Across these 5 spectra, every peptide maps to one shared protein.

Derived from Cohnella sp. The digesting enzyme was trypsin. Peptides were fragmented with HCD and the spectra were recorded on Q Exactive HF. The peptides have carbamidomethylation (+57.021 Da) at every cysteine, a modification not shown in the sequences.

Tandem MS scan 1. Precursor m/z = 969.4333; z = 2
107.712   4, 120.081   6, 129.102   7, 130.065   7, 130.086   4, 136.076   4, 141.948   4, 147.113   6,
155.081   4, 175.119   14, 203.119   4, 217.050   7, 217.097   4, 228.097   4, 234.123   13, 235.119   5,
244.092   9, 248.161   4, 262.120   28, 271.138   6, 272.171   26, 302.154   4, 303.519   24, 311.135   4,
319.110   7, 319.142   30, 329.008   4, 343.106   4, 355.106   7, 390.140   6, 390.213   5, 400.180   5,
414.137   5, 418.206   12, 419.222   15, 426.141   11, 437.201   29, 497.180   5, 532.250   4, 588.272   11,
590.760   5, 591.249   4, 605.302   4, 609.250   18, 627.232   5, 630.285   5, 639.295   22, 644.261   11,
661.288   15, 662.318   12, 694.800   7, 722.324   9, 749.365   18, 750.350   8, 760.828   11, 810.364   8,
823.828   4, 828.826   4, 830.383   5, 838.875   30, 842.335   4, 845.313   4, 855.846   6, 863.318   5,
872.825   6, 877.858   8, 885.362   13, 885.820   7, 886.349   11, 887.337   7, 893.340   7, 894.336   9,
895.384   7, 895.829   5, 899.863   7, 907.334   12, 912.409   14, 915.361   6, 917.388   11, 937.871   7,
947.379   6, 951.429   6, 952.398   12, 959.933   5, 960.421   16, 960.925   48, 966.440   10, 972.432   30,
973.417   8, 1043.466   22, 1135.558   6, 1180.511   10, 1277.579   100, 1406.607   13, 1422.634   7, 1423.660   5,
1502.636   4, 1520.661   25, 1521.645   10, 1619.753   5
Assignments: 175.12 y1 +R, 437.20 y3 +MM, 609.25 y5 +GD, 722.32 y6 +L, 972.43 y8 +SY, 1043.47 y9 +A, 1180.51 y10 +H, 590.76 y10++, 1277.58 y11 +P, 639.30 y11++, 1406.61 y12 +E, 1520.66 y13 +N, 760.83 y13++, 1619.75 y14 +V, 810.36 y14++, 838.88 y15++ +G, 912.41 y16++ +F, 262.12 b2 +NF, 319.14 b3 +G, 418.21 b4 +V, 532.25 b5 +N, 661.29 b6 +E, 966.44 b9 +PHA, 591.25 y5-H2O, 630.29 y11-H2O++, 694.80 y12-H2O++, 1502.64 y13-H2O, 644.26 b6-NH3, 234.12 a2, 390.21 a4, 960.42 precursor-H2O++, 960.93 precursor-NH3++, 235.12 internal PH, 244.09 internal NE, 271.14 internal GVN, 400.18 internal GVNE, 120.08 immonium F, 136.08 immonium Y
Peptide: NFGVNEPHASYLGDMMR, probability 90%

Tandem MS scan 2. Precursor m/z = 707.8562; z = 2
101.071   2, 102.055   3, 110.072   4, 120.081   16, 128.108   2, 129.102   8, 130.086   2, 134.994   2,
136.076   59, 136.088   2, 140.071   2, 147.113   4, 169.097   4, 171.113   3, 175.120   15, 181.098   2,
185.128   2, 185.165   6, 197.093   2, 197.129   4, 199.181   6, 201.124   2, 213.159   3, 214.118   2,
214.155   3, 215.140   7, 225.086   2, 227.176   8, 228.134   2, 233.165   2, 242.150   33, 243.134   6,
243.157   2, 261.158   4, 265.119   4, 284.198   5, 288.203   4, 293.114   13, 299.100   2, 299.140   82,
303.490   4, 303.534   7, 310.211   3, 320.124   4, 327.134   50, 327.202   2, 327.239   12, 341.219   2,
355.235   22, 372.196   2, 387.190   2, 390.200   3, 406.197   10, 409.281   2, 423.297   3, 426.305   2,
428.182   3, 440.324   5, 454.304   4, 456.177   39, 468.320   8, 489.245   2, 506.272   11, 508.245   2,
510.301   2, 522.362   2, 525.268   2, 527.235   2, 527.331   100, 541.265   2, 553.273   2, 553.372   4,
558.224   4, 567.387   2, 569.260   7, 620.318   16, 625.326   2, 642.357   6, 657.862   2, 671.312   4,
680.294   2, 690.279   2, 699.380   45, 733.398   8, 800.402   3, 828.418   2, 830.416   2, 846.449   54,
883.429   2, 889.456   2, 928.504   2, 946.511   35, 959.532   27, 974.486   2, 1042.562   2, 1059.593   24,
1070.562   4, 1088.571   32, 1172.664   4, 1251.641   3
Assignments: 175.12 y1 +R, 288.20 y2 +L, 527.33 y5 +PAA, 642.36 y6 +D, 699.38 y7 +G, 846.45 y8 +F, 959.53 y9 +L, 1088.57 y10 +E, 1251.64 y11 +Y, 327.13 b2 +YY, 456.18 b3 +E, 569.26 b4 +L, 510.30 y5-NH3, 625.33 y6-NH3, 1070.56 y10-H2O, 299.14 a2, 428.18 a3, 541.27 a4, 169.10 internal PA, 185.13 internal AL, 215.14 internal EL-CO, 233.17 internal LF-CO, 243.13 internal EL, 261.16 internal LF, 265.12 internal YE-CO, 293.11 internal YE, 320.12 internal FGD, 390.20 internal ELF, 406.20 internal YEL, 102.06 immonium E, 120.08 immonium F, 136.08 immonium Y
Peptide: YYELFGDPAALR, probability 99%

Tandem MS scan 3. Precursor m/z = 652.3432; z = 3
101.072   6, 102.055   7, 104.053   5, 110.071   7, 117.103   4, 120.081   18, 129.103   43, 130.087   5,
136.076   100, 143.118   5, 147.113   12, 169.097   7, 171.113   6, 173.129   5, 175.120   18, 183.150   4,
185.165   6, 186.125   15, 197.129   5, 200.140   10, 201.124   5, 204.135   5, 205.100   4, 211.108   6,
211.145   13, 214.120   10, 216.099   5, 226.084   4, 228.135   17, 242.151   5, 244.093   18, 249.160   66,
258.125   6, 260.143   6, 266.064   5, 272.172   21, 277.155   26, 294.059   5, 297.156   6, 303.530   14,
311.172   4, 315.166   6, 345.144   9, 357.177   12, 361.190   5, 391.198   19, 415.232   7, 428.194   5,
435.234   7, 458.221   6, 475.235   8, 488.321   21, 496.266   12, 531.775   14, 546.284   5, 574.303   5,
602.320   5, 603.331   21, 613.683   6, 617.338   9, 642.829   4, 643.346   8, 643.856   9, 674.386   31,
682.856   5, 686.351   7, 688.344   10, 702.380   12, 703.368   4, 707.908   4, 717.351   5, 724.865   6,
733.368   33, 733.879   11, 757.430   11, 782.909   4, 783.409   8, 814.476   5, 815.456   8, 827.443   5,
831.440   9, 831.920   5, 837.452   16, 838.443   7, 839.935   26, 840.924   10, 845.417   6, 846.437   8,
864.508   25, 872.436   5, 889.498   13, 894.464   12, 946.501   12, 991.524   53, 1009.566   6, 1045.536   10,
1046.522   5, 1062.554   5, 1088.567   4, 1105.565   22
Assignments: 175.12 y1 +R, 488.32 y4 +SLI, 674.39 y6 +AD, 837.45 y7 +Y, 894.46 y8 +G, 991.52 y9 +P, 496.27 y9++, 1105.57 y10 +N, 617.34 y11++ +K, 682.86 y12++ +M, 782.91 y14++ +VT, 839.94 y15++ +N, 277.16 b2 +YL, 391.20 b3 +N, 724.87 y13-NH3++, 249.16 a2, 173.13 internal VT-CO, 186.13 internal NV-CO, 200.14 internal LN-CO, 201.12 internal VT, 214.12 internal NV, 228.14 internal LN, 260.14 internal MK, 297.16 internal NVT-H2O, 315.17 internal NVT, 361.19 internal TMK, 475.24 internal TMKN, 104.05 immonium M, 136.08 immonium Y
Peptide: YLNVTMKNPGYADSLIR, probability 99%

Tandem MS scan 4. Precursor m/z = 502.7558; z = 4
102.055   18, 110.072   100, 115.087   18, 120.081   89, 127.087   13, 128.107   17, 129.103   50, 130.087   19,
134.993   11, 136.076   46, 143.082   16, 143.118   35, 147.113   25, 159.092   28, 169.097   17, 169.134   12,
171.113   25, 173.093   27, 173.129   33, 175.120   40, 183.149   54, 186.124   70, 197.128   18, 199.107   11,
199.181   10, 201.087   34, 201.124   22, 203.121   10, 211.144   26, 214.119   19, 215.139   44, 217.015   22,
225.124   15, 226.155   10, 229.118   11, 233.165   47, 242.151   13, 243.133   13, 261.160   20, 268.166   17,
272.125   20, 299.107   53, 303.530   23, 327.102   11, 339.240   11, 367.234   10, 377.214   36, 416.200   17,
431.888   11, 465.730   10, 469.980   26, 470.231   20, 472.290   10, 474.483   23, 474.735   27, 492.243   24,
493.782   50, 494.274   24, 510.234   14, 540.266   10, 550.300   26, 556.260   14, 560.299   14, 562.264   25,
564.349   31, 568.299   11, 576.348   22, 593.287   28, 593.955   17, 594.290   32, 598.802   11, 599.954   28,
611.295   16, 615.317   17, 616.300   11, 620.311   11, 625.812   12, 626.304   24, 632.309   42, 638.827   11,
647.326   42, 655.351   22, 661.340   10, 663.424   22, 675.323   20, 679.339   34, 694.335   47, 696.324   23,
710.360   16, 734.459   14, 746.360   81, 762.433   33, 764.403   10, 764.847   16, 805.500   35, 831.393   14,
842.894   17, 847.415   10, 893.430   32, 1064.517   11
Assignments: 175.12 y1 +R, 377.21 y3 +TT, 492.24 y4 +D, 593.29 y5 +T, 694.34 y6 +T, 831.39 y7 +H, 416.20 y7++, 696.32 y11++, 764.85 y12++ +H, 510.23 y12+++, 842.89 y14++ +GV, 562.26 y14+++, 599.95 y15+++ +L, 632.31 y16+++ +P, 474.48 y16++++, 211.14 b2 +LP, 183.15 a2, 268.17 internal PLG, 367.23 internal PLGV, 110.07 immonium H, 120.08 immonium F, 136.08 immonium Y, 474.74 y16++++ 13C
Peptide: LPLGVHSYYFHTTDTTR, probability 99%

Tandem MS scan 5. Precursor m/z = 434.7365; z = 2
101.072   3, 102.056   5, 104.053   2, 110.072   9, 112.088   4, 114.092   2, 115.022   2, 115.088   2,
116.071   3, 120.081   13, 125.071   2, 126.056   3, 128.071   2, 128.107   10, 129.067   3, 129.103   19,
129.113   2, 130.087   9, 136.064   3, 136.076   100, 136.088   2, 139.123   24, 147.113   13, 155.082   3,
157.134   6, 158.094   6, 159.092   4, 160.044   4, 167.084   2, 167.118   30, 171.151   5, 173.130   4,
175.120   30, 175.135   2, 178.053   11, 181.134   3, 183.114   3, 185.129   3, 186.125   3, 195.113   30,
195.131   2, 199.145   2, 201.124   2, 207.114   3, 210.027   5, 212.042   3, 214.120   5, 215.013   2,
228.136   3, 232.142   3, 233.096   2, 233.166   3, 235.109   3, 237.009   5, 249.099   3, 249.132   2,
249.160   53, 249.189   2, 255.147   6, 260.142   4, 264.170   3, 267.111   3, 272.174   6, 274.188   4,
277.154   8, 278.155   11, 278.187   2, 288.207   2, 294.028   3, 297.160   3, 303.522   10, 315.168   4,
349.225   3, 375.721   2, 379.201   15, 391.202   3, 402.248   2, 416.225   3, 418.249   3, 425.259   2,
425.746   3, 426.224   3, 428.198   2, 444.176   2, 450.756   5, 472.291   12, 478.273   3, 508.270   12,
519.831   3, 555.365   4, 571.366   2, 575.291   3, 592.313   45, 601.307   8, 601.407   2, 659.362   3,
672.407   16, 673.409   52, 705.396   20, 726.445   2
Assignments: 147.11 y1 +K, 278.16 y2 +M, 379.20 y3 +T, 478.27 y4 +V, 592.31 y5 +N, 705.40 y6 +L, 277.15 b2 +YL, 391.20 b3 +N, 129.10 y1-H2O, 130.09 y1-NH3, 260.14 y2-H2O, 575.29 y5-NH3, 249.16 a2, 426.22 precursor-NH3++, 315.17 internal NVT, 104.05 immonium M, 136.08 immonium Y
Peptide: YLNVTMK, probability 99%

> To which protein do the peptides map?
Glycoside hydrolase family 9 protein (KB449_19600, A0ABT6TK39, Cohnella hashimotonis).

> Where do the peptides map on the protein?
YLNVTMK (116-122), YLNVTMKNPGYADSLIR (116-132), NFGVNEPHASYLGDMMR (723-739), YYELFGDPAALR (740-751), LPLGVHSYYFHTTDTTR (1202-1218).

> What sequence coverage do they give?
Coverage = 63/1406 residues = 4%.